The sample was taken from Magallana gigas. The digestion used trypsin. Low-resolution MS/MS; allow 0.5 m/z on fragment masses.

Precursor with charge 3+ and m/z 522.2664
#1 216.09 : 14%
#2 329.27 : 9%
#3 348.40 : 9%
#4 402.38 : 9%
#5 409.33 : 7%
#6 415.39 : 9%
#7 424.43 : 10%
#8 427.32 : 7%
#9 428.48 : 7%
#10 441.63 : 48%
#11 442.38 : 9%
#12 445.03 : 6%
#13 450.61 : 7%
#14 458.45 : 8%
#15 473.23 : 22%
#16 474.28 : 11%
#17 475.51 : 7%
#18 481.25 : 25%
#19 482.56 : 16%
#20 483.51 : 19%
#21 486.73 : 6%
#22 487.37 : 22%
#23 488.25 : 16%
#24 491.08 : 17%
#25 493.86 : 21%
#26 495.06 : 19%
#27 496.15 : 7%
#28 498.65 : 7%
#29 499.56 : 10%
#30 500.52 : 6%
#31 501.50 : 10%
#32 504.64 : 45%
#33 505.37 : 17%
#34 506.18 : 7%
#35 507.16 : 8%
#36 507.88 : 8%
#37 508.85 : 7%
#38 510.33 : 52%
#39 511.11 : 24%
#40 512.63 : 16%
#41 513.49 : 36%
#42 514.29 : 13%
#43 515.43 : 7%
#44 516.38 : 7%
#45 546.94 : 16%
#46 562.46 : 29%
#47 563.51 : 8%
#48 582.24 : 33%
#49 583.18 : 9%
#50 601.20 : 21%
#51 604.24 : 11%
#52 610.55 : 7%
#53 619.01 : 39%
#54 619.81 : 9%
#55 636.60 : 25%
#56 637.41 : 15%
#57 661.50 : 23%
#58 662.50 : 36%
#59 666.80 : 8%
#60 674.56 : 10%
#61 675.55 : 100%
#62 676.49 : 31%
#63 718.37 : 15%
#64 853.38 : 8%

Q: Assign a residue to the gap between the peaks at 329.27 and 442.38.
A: They sit 113.11 apart, and that matches leucine or isoleucine (L/I) (residue mass 113.08).

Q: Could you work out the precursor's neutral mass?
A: 1563.777 Da, calculated as (m/z − 1.00728) × 3.

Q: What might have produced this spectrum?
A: SQLLHMHNMALNR
Posterior probability: 0.99

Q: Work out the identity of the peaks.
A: 216.09 -> b(2)+, 329.27 -> b(3)+, 402.38 -> y(3)+, 415.39 -> b(7)-H2O++, 424.43 -> b(7)++, 442.38 -> b(4)+, 473.23 -> y(4)+, 481.25 -> b(8)++, 493.86 -> y(8)++, 516.38 -> precursor-H2O+++, 546.94 -> b(9)++, 562.46 -> y(9)++, 582.24 -> b(10)++, 604.24 -> y(5)+, 619.01 -> y(10)++, 675.55 -> y(11)++, 718.37 -> y(6)+

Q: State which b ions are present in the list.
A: b2, b3, b4, b7, b8, b9 and b10.

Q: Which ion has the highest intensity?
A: What appears at m/z 675.55 is y(11)++, namely the last 11 residues (LLHMHNMALNR), charge 2+.

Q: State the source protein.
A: GPR158/179 extracellular domain-containing protein (CGI_10027607, K1QLY8), residues 84 to 96 (other genes whose proteins hold it: 2).

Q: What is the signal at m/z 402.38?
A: Assignment for m/z 402.38: y(3)+, i.e. the last 3 residues (LNR), charge 1+.